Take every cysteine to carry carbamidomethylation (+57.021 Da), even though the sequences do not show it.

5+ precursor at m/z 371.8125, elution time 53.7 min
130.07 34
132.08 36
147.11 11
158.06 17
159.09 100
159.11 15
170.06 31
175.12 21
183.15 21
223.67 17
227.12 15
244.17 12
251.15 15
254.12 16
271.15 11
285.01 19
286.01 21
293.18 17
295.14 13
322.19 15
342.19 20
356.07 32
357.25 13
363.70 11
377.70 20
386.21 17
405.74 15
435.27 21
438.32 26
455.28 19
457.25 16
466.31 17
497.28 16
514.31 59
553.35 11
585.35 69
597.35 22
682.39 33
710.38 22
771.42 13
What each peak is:
- y1, 147.11
- imm. W, 159.09
- y2, 244.17
- y5^2, 293.18
- int(ANR), 342.19
- y6-17^2, 377.70
- y6^2, 386.21
- int(VRPI), 466.31
- y4-17, 497.28
- y4, 514.31
- y5, 585.35
- b6-17, 710.38
- y6, 771.42
Assignment: VKEDVRPIFWANRPK (prob. 0.90)
Mods: none
Explained intensity: 42%
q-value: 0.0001
From protein: Methylenetetrahydrofolate reductase (KK1_032039, A0A151RV29)
Protein positions: 286-300
Protein's organism: Cajanus cajan
Neutral mass: 1854.026 Da

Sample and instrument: Sample source (organism): Cajanus cajan. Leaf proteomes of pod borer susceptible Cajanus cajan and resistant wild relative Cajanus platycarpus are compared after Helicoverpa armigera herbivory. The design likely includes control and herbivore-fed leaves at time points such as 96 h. Sample conditions: material: leaf. The enzyme used for digestion was trypsin. Instrument = Q Exactive HF.